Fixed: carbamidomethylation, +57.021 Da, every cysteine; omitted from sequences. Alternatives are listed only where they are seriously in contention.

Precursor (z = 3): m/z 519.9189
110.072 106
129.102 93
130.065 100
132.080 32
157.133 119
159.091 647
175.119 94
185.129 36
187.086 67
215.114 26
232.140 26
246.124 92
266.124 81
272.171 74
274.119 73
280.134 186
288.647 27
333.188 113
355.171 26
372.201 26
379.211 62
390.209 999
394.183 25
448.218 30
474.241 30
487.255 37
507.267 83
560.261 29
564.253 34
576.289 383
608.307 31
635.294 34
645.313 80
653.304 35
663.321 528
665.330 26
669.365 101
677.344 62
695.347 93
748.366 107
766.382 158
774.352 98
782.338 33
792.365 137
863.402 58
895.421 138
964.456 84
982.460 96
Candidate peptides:
  LAGHQTSAESWGTGR - 99%
Calculated mass: 1556.7332 Da | Error: +1.1 ppm | Explained intensity: 86% | Backbone bonds with an ion: 11 of 14 | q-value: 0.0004
Identified fragments:
| m/z | ion |
|---|---|
| 175.119 | y1 +R |
| 232.140 | y2 +G |
| 333.188 | y3 +T |
| 390.209 | y4 +G |
| 576.289 | y5 +W |
| 288.647 | y5++ |
| 663.321 | y6 +S |
| 792.365 | y7 +E |
| 863.402 | y8 +A |
| 185.129 | b2 +LA |
| 379.211 | b4 +GH |
| 507.267 | b5 +Q |
| 695.347 | b7 +TS |
| 766.382 | b8 +A |
| 895.421 | b9 +E |
| 448.218 | b9++ |
| 982.460 | b10 +S |
| 215.114 | y2-NH3 |
| 372.201 | y4-H2O |
| 280.134 | y5-NH3++ |
| 645.313 | y6-H2O |
| 774.352 | y7-H2O |
| 677.344 | b7-H2O |
| 748.366 | b8-H2O |
| 964.456 | b10-H2O |
| 157.133 | a2 |
| 246.124 | SW-CO internal |
| 266.124 | HQ internal |
| 274.119 | SW internal |
| 394.183 | AGHQ internal |
| 110.072 | H immonium |
| 159.091 | W immonium |

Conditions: The analysed material came from Xenopus laevis. Protein cleavage by trypsin. Source instrument: Q Exactive.